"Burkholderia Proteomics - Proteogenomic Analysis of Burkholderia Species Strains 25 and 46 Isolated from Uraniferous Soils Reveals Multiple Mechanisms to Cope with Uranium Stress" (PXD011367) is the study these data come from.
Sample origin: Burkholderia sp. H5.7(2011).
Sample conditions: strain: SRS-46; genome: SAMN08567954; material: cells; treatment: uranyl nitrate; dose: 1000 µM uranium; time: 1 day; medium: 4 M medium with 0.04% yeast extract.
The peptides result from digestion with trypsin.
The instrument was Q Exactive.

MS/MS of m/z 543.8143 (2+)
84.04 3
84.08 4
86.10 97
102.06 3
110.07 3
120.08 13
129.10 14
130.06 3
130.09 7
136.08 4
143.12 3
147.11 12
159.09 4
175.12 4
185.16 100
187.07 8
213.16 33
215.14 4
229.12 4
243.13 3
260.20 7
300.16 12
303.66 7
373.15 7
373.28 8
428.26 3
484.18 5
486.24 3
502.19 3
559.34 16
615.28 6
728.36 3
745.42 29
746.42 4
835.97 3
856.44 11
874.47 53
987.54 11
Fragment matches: 147.11 is y1, 260.20 is y2, 373.28 is y3, 559.34 is y5, 745.42 is y6, 874.47 is y7, 987.54 is y8, 213.16 is b2, 129.10 is y1-H2O, 130.09 is y1-NH3, 185.16 is a2, 187.07 is int. GE, 215.14 is int. IE-CO, 243.13 is int. IE, 300.16 is int. GEL, 373.15 is int. EWG, 486.24 is int. IEWG, 502.19 is int. EWGE, 84.04 is imm. E-H2O, 84.08 is imm. K-NH3, 86.10 is imm. L/I, 102.06 is imm. E, 159.09 is imm. W
First choice: VIEWGELIK
ID confidence: 0.99
Alternative assignments: none
Bond coverage: 7 of 8
Neutral mass: 1085.614 Da